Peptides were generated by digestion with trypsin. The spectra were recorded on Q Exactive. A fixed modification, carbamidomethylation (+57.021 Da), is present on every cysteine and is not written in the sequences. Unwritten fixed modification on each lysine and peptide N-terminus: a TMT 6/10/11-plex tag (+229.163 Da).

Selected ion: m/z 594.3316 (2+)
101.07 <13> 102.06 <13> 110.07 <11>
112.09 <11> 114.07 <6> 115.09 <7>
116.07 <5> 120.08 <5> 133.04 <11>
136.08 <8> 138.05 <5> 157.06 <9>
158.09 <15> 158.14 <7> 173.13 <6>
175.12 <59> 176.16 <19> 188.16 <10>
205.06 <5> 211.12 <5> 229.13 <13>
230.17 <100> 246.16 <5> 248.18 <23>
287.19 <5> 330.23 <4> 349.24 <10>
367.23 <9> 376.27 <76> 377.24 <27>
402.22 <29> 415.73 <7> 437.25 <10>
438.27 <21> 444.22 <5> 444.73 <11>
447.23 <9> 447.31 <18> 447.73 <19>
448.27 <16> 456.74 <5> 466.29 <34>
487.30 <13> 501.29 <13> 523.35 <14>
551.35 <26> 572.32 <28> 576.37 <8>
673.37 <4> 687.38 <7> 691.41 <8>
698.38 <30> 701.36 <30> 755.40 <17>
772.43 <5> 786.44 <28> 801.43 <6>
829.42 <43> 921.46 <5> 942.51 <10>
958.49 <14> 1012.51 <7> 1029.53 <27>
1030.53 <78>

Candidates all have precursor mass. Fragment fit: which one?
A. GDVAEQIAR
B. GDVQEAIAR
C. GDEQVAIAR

A

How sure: 0.99
What each peak is: cleaved tag (230.17), y1 (175.12), b6 (829.42), b5 (701.36), b2 (402.22), y7 (786.44), b4 (572.32), y1-NH3 (158.09), Imm-Q (101.07), b3 (501.29), y2-NH3 (229.13), y4 (487.30), Imm-E (102.06), Imm-R-NH3 (112.09), b7 (942.51), y6 (687.38), a6 (801.43), b1 (287.19), y2 (246.16), a5 (673.37)